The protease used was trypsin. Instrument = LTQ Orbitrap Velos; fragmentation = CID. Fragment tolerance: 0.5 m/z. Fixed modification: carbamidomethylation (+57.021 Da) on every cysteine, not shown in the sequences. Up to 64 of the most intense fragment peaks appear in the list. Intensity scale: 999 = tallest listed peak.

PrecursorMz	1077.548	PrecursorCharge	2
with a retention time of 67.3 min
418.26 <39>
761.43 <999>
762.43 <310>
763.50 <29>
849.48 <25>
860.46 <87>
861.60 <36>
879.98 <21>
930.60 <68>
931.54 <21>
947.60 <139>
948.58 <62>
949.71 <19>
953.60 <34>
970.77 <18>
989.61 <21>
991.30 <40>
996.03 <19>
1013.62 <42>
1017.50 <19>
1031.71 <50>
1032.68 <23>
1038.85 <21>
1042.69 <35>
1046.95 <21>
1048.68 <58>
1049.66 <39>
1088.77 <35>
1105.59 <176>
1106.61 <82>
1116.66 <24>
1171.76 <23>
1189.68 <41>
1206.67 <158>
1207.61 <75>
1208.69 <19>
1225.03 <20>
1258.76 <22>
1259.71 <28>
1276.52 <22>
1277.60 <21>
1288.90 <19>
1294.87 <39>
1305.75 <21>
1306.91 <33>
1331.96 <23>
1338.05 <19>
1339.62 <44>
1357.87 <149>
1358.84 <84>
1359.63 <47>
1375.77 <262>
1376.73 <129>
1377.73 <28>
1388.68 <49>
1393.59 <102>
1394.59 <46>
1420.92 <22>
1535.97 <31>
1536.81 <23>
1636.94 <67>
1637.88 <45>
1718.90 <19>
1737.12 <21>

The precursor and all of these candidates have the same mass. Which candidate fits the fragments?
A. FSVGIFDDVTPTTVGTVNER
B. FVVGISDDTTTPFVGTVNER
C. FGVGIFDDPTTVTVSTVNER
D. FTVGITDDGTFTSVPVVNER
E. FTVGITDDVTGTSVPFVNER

E
b and y ions matched: 5 for A, 4 for B, 8 for C, 9 for D and 16 for E.

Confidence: almost certain, 99%
Peak assignments:
  761.43 y6
  762.43 y6+i
  1375.77 b14-18
  1105.59 y10
  1206.67 y11
  947.60 y8
  1376.73 b14-18+i
  1393.59 b14
  860.46 y7
  1106.61 b11
  1207.61 b12
  1636.94 y15
  1048.68 y9
  1394.59 b14+i
  1637.88 b16
  418.26 y3
  861.60 y7+i
  953.60 y18^2
  849.48 b8
  1420.92 y13
  1305.75 y12
  1718.90 b17-18
  1208.69 b12+i